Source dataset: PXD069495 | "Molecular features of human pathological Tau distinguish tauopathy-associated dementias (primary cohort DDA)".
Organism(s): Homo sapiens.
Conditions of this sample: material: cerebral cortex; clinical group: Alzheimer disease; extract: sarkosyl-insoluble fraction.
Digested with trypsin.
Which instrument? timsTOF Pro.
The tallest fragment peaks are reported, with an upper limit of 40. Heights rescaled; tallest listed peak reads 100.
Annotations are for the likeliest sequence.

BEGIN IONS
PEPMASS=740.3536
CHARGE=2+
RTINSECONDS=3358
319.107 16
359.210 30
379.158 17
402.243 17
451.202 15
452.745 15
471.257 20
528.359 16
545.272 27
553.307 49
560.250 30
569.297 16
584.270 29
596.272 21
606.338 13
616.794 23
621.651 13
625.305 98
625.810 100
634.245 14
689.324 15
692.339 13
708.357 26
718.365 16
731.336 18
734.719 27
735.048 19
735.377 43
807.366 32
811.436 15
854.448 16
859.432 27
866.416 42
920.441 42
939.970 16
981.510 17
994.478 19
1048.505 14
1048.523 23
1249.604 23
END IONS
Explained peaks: 359.210 (y3) | 545.272 (y5) | 692.339 (y6) | 807.366 (y7) | 920.441 (y8) | 1048.505 (y9) | 319.107 (b3) | 560.250 (b5) | 731.336 (parent-H2O²⁺)
Possible peptides:
1. M[Oxidation]GNLQIDFADPSR (prob. 99%)
PTMs: oxidation on M1
Chemical formula: C62H98N18O22S
Share of listed intensity explained: 21%